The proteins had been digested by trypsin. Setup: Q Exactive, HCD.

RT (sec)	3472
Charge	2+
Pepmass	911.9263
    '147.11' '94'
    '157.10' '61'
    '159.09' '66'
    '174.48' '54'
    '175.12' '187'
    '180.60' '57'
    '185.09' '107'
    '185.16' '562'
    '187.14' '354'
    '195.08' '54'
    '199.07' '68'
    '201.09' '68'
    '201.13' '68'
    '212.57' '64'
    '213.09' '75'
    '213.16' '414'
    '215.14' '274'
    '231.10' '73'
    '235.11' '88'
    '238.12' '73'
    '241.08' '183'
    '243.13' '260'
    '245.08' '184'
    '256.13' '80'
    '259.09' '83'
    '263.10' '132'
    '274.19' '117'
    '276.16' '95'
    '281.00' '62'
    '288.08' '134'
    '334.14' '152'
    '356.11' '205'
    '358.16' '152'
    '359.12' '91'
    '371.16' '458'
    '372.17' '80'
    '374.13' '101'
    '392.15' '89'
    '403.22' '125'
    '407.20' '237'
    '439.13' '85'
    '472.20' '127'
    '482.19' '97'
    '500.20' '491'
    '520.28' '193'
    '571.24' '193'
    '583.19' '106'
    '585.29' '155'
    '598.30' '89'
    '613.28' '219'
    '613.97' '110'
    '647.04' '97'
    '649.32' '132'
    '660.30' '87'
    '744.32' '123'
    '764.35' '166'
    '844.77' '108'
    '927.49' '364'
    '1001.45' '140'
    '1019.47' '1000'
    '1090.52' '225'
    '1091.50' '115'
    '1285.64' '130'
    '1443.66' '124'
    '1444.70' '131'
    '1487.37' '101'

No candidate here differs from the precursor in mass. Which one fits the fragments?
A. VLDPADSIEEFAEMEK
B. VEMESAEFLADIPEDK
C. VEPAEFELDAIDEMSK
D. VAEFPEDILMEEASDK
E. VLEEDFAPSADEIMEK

E, that is, VLEEDFAPSADEIMEK.

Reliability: confident
Explained peaks:
y1	147.11
y2	276.16
y3	407.20
y4	520.28
y5	649.32
y6	764.35
y9	1019.47
y10	1090.52
b2	213.16
y9-H2O	1001.45
a2	185.16
int APS-H2O	238.12
int APS	256.13
int DFA	334.14
int DEI	358.16
int PSAD	371.16
int EDF	392.15
int PSADE	500.20
int PSADEI	613.28